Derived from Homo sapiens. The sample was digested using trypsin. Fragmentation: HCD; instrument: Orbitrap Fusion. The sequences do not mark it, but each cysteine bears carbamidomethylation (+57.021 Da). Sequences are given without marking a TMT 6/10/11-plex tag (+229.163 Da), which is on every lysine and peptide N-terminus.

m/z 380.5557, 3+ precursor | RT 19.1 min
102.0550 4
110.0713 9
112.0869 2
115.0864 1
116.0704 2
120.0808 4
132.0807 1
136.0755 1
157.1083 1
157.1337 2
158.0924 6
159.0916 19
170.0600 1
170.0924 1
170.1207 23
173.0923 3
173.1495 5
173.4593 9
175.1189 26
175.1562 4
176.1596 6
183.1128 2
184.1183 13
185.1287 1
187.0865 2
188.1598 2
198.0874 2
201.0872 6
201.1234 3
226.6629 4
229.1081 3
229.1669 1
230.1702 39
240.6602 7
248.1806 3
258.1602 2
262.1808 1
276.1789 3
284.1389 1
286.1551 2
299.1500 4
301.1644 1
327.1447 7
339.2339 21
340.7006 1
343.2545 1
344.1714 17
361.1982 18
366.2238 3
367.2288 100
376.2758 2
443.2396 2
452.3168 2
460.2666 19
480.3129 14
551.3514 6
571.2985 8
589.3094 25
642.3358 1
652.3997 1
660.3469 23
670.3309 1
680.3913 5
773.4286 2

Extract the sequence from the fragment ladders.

Converting the precursor at m/z 380.5557 (3+) to neutral mass gives 1138.645 Da.

We read the y series from the C-terminus, starting from water plus a proton (19.018):
y1 175.1189: +156.1011 = R
y2 361.1982: +186.0793 = W
y3 460.2666: +99.0684 = V
y4 589.3094: +129.0428 = E
y5 660.3469: +71.0375 = A
y6 773.4286: +113.0817 = L/I
How far from the last y ion to MH+? 366.22 = H with the terminal +229.16

We read the b series from the N-terminus, starting from a proton (1.007):
b1 367.2288: +366.2215 = H with the terminal +229.16
b2 480.3129: +113.0841 = L/I
b3 551.3514: +71.0385 = A
b4 680.3913: +129.0399 = E
The last b ion falls 441.25 short of MH+ minus water, which corresponds to a stretch of undetermined residues

With a calculated mass of 1138.645 Da, HLAEVWR is the matched peptide. These steps cannot tell L from I.

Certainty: 99%
Fragment matches: [(102.0550, "imm. E"), (110.0713, "imm. H"), (112.0869, "imm. R-NH3"), (157.1083, "y1-H2O"), (157.1337, "int LA-CO"), (158.0924, "y1-NH3"), (159.0916, "imm. W"), (173.0923, "int AE-CO"), (175.1189, "y1"), (184.1183, "b1^2+"), (185.1287, "int LA"), (201.0872, "int AE"), (230.1702, "intact tag"), (240.6602, "b2^2+"), (276.1789, "b3^2+"), (286.1551, "y4-H2O^2+"), (339.2339, "a1"), (340.7006, "b4^2+"), (344.1714, "y2-NH3"), (361.1982, "y2"), (367.2288, "b1"), (443.2396, "y3-NH3"), (452.3168, "a2"), (460.2666, "y3"), (480.3129, "b2"), (551.3514, "b3"), (571.2985, "y4-H2O"), (589.3094, "y4"), (642.3358, "y5-H2O"), (652.3997, "a4"), (660.3469, "y5"), (680.3913, "b4"), (773.4286, "y6")]